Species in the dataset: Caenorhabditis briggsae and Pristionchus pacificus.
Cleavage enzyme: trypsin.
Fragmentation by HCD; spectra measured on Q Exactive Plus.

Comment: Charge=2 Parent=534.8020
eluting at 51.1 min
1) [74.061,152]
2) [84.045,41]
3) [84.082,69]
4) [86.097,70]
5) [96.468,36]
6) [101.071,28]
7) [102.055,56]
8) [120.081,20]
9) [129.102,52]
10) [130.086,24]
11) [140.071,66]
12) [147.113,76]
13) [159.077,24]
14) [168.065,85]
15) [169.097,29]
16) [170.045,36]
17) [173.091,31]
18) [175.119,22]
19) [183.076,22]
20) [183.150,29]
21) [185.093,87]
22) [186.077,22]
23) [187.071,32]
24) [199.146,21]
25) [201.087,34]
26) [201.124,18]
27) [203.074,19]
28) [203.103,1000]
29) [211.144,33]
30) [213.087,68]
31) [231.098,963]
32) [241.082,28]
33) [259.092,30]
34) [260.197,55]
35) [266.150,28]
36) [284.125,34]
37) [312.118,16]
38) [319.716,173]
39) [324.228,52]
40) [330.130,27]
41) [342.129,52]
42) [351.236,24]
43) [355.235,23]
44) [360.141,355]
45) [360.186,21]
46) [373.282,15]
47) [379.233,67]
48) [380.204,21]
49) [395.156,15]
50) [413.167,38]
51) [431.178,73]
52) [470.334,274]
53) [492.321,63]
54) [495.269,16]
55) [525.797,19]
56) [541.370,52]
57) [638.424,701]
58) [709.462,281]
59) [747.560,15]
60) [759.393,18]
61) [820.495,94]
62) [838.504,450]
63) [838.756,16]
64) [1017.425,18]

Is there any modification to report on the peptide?
No modification to report.

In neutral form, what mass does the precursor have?
Multiplying (m/z − 1.00728) by 2 gives a neutral mass of 1067.589 Da.

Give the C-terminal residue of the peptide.
Lysine (K).

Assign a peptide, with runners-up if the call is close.
TEEAPAPILK
ID confidence: very high
Other possibilities: none in contention

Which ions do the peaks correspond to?
203.10 (a2); 231.10 (b2); 638.42 (y6); 838.50 (y8); 360.14 (b3); 709.46 (y7); 470.33 (y4); 319.72 (y6(2+)); 74.06 (a1); 820.50 (y8-H2O); 147.11 (y1); 431.18 (b4); 86.10 (imm. L/I); 84.08 (imm. K-NH3); 213.09 (b2-H2O); 379.23 (internal PAPI); 492.32 (internal PAPIL); 102.06 (imm. E); 260.20 (y2); 129.10 (y1-H2O); 324.23 (internal PIL); 342.13 (b3-H2O); 541.37 (y5); 84.05 (imm. E-H2O); 413.17 (b4-H2O); 201.09 (internal EA); 211.14 (internal PI); 173.09 (internal EA-CO); 259.09 (internal EE); 183.15 (internal PI-CO); 169.10 (internal AP); 266.15 (internal PAP); 241.08 (internal EE-H2O); 330.13 (internal EEA); 130.09 (y1-NH3); 355.24 (y7(2+)); 183.08 (internal EA-H2O); 525.80 (precursor-H2O(2+)); 312.12 (internal EEA-H2O); 373.28 (y3)